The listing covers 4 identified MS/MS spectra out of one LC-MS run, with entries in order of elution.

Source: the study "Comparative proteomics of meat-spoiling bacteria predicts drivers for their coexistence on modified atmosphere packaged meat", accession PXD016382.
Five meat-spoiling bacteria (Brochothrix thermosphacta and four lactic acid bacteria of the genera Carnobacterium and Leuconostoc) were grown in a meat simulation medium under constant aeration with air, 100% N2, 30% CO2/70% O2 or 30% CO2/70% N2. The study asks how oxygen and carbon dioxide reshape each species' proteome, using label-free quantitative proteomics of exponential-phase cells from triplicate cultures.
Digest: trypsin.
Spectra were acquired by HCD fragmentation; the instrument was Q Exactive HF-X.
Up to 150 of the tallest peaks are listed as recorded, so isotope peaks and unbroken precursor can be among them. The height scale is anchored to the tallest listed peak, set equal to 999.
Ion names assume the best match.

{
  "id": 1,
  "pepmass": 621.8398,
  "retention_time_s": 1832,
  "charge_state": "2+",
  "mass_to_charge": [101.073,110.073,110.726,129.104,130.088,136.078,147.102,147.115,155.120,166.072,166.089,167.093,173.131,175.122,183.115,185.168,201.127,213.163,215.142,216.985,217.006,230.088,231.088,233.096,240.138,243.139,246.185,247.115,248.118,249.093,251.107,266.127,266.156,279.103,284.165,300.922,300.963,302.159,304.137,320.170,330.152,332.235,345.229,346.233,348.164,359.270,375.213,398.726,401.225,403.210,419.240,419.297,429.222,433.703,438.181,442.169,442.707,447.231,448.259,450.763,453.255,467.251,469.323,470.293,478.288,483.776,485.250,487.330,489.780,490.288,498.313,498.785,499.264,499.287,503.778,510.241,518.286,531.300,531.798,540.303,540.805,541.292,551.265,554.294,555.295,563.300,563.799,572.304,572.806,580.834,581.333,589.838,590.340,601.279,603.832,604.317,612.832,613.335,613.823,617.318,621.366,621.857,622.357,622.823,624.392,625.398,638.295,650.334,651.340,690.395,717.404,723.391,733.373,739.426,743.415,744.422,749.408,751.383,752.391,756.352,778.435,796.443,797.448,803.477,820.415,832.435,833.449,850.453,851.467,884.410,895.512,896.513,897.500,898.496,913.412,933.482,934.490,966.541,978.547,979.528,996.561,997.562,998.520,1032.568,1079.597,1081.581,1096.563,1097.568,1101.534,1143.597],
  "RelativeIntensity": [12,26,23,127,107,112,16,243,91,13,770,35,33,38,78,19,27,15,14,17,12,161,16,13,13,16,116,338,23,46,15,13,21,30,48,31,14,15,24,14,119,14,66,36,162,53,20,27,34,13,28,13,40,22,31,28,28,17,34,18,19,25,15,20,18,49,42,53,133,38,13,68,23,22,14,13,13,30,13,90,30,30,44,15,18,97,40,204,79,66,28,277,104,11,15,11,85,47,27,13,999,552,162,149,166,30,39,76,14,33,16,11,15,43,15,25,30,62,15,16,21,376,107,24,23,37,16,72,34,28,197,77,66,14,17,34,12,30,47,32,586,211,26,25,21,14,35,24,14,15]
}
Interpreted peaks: y1 147.12 | y2 246.19 | y3 359.27 | y4 487.33 | y5 624.39 | y6 739.43 | y7 796.44 | y7(2+) 398.73 | y8 895.51 | y8(2+) 448.26 | y9 996.56 | y9(2+) 498.79 | y10 1143.60 | y10(2+) 572.30 | b2 247.12 | b3 348.16 | b4 447.23 | b7 756.35 | b8 884.41 | b8(2+) 442.71 | b10 1096.56 | y1-18 129.10 | y1-17 130.09 | y4-18 469.32 | y7-18 778.44 | y9-18 978.55 | y9-17 979.53 | y9-18(2+) 489.78 | y10-64 1079.60 | y10-64(2+) 540.30 | y10-18(2+) 563.30 | b2-64 183.12 | b3-64 284.17 | b3-18 330.15 | b4-18 429.22 | b6-18 601.28 | b8-18(2+) 433.70 | b10-64 1032.57 | a3 320.17 | a4 419.24 | parent-64(2+) 589.84 | parent-18(2+) 612.83 | int TV-28 173.13 | int LV-28 185.17 | int TV 201.13 | int LV 213.16 | int M[Oxidation]T 249.09 | int HQ 266.13 | int GDHQ 438.18 | int HQLV 478.29 | imm(Q) 101.07 | imm(H) 110.07 | b2 M+1 248.12 | y9(2+) M+1 499.29 | y10-64(2+) M+1 540.81 | y10-18(2+) M+1 563.80 | y10(2+) M+1 572.81 | parent-64(2+) M+1 590.34 | parent-18(2+) M+1 613.34 | y5 M+1 625.40 | y7 M+1 797.45 | y8 M+1 896.51 | y9 M+1 997.56 | b10 M+1 1097.57
Sequence: VM[Oxidation]TVGDHQLVK
Confidence: 99%
Molecular formula: C53H91N15O17S
Monoisotopic mass: 1241.6438 Da
Residues whose order the peaks leave open: none

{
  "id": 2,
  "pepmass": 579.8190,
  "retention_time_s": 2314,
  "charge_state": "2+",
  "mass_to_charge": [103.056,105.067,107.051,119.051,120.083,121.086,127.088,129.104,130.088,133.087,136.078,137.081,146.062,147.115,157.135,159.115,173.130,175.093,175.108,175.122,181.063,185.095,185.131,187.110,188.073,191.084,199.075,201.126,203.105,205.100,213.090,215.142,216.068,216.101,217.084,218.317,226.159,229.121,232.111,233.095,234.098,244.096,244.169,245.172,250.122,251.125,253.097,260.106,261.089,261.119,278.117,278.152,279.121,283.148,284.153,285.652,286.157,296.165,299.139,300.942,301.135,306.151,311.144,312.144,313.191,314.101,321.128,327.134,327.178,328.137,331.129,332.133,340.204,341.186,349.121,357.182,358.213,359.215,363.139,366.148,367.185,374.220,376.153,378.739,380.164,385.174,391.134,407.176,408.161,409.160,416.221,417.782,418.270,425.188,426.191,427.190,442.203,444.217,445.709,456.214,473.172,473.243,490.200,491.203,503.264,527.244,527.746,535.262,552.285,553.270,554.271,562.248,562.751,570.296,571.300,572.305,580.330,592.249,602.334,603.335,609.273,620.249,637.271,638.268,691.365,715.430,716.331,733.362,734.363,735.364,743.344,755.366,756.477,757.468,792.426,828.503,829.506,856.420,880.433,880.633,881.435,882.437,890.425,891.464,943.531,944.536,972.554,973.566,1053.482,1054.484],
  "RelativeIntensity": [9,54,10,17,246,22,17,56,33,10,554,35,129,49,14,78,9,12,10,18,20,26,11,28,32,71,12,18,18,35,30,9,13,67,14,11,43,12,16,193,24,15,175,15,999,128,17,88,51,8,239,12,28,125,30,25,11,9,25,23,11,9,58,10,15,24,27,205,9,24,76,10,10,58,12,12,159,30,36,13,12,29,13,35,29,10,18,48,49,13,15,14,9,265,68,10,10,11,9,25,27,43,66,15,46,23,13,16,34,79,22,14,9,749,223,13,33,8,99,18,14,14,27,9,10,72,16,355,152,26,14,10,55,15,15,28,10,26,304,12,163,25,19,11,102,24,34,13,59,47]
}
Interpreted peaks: y1 175.12 | y3 374.22 | y4 503.26 | y5 602.33 | y6(2+) 358.21 | y7 828.50 | y8 943.53 | b2 216.10 | b3 331.13 | b4 444.22 | b2-17 199.08 | b3-17 314.10 | a4 416.22 | b3 M+1 332.13 | y5 M+1 603.34 | y7 M+1 829.51 | y8 M+1 944.54
Sequence: SQDLLVEAQR
Confidence: 90%
Molecular formula: C48H83N15O18
Monoisotopic mass: 1157.6041 Da
Residues whose order the peaks leave open: S1-Q2, A8-Q9
Apparently also in the isolation window: NYFYPDNPK [z=2] - y1 147.12 | y2 244.17 | b2 278.12 | b3 425.19 | y4 473.24 | y5 570.30 | y6 733.36 | y7 880.43

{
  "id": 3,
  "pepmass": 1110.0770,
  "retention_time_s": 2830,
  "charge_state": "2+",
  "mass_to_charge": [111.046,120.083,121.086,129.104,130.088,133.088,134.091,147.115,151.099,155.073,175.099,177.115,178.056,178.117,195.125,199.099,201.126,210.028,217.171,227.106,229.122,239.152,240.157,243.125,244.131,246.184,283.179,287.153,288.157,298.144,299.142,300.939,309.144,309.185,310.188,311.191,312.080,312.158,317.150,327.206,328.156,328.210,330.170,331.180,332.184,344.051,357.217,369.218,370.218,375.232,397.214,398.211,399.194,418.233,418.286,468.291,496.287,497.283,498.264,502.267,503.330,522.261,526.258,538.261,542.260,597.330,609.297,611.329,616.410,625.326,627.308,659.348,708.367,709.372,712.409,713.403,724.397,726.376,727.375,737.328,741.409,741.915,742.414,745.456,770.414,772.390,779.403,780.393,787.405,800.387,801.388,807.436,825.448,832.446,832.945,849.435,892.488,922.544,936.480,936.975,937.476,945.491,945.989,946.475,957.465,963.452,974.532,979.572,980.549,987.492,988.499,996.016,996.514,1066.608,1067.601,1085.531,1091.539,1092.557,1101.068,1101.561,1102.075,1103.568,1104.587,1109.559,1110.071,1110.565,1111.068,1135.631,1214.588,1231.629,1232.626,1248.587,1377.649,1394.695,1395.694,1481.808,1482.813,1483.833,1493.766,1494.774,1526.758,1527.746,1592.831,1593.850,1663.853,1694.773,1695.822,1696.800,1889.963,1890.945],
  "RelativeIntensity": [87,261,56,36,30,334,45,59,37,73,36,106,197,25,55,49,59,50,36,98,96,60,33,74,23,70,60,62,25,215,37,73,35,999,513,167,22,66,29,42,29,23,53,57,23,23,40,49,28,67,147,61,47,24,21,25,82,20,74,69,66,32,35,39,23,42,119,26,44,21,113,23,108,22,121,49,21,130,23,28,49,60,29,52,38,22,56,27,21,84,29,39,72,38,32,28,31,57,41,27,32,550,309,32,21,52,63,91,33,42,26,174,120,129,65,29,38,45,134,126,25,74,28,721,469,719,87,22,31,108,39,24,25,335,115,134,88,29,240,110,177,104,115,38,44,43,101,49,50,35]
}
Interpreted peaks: y1 147.12 | y2 246.18 | y3 375.23 | y4 503.33 | y5 616.41 | y6 745.46 | y8 974.53 | y9 1103.57 | y10 1231.63 | y11 1394.70 | y12 1493.77 | y13 1592.83 | y14 1663.85 | y14(2+) 832.45 | y16 1889.96 | y16(2+) 945.49 | y17(2+) 996.02 | b2 229.12 | b3 330.17 | b6 627.31 | b7 726.38 | b8 825.45 | y1-18 129.10 | y1-17 130.09 | y3-18 357.22 | y10-17 1214.59 | y16-18(2+) 936.48 | y17-17(2+) 987.49 | b3-18 312.16 | b5-18 538.26 | b6-18 609.30 | b7-18 708.37 | b8-18 807.44 | a2 201.13 | parent-18(2+) 1101.07 | parent(2+) 1110.07 | int PEA 298.14 | int TPE 328.16 | int PEAV 397.21 | int TPEA 399.19 | int PEAVV 496.29 | int PEAVVY 659.35 | b7-18 M+1 709.37 | b7 M+1 727.38 | y14(2+) M+1 832.95 | y16-18(2+) M+1 936.98 | y16-18(2+) M+2 937.48 | y16(2+) M+1 945.99 | y17(2+) M+1 996.51 | parent-18(2+) M+1 1101.56 | parent(2+) M+1 1110.57 | parent(2+) M+2 1111.07 | y10 M+1 1232.63 | y11 M+1 1395.69 | y12 M+1 1494.77
Sequence: EVTPEAVVYQENDELKEVK
Confidence: 99%
Molecular formula: C97H155N23O36
Monoisotopic mass: 2218.1005 Da
Residues whose order the peaks leave open: E1-V2, P4-E5, N12-D13

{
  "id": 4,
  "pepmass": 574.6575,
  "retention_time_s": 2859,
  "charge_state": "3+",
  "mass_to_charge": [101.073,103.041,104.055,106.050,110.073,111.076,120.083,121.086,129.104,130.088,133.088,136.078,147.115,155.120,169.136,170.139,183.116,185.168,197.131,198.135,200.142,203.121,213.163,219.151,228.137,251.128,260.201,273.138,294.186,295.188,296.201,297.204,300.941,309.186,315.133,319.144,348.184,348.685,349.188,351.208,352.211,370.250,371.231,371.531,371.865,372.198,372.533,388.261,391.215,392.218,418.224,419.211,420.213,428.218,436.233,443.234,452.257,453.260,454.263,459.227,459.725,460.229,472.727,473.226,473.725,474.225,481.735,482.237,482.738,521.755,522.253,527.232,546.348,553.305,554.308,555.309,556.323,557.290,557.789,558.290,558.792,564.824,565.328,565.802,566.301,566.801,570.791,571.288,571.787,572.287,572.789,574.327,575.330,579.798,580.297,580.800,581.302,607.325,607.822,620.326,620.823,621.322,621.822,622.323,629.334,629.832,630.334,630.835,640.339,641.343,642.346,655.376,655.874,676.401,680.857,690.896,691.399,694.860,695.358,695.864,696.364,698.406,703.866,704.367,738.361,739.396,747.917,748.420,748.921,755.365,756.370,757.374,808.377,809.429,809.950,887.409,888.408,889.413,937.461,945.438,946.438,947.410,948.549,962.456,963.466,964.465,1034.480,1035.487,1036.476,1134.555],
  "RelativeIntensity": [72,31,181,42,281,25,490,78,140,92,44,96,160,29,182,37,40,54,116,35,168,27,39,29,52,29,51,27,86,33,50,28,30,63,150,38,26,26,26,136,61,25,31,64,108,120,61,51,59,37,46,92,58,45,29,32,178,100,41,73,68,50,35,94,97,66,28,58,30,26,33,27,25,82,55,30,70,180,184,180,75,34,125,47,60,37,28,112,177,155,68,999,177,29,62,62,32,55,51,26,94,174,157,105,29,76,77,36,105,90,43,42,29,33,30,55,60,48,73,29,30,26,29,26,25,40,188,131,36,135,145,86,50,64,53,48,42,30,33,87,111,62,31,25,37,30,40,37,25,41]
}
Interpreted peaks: y1 147.12 | y2 294.19 | y3 351.21 | y4 452.26 | y11(2+) 655.38 | y12(2+) 690.90 | y13(2+) 747.92 | b2 228.14 | y1-18 129.10 | y1-17 130.09 | y13-17(2+) 739.40 | a2 200.14 | imm(Q) 101.07 | imm(F) 120.08 | imm(Y) 136.08 | imm(F) M+1 121.09 | y2 M+1 295.19 | y3 M+1 352.21 | y4 M+1 453.26 | y4 M+2 454.26 | y11(2+) M+1 655.87 | y12(2+) M+1 691.40 | y13(2+) M+1 748.42 | y13(2+) M+2 748.92
Sequence: NLNASLRPYQITGFK
Confidence: 99%
Molecular formula: C78H124N22O22
Monoisotopic mass: 1720.9261 Da
Residues whose order the peaks leave open: N1-L2, S5-I11